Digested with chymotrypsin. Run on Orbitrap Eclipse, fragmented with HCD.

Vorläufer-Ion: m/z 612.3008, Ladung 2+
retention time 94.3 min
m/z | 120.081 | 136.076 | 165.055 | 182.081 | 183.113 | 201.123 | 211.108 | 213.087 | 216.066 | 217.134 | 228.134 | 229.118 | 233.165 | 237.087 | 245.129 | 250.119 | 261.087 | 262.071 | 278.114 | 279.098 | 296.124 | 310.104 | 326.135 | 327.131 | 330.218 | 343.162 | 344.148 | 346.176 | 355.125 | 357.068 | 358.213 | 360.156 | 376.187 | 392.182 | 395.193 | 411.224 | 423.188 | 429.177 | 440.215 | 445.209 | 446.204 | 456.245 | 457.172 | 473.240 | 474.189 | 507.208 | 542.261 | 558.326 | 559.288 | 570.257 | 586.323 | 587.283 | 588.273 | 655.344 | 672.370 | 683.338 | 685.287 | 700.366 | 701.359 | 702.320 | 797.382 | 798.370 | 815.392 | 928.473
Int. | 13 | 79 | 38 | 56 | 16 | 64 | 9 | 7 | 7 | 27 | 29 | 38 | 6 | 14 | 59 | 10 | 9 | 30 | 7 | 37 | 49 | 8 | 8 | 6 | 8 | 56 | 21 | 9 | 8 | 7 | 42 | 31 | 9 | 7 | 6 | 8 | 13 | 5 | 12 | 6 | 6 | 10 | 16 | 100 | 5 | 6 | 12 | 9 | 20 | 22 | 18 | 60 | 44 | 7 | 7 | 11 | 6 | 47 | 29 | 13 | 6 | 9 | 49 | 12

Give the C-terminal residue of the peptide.
The residue is tyrosine (Y).

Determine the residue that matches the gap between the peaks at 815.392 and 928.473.
The match is leucine or isoleucine (L/I): gap 113.081, residue mass 113.084.

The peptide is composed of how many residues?
Number of residues: 10.

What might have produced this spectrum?
INDPFIDLNY, 99%

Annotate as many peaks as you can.
182.081: y1, 296.124: y2, 228.134: b2, 343.162: b3, 440.215: b4, 587.283: b5, 700.366: b6, 815.392: b7, 928.473: b8, 278.114: y2-H2O, 279.098: y2-NH3, 392.182: y3-NH3, 507.208: y4-NH3, 211.108: b2-NH3, 326.135: b3-NH3, 423.188: b4-NH3, 570.257: b5-NH3, 683.338: b6-NH3, 797.382: b7-H2O, 798.370: b7-NH3, 559.288: a5, 672.370: a6, 201.123: int(ID-CO), 213.087: int(DP), 217.134: int(PF-CO), 229.118: int(ID), 245.129: int(PF), 327.131: int(NDP), 358.213: int(PFI), 360.156: int(DPF), 376.187: int(FID), 456.245: int(IDLN), 473.240: int(DPFI), 586.323: int(PFIDL), 120.081: immonium F, 136.076: immonium Y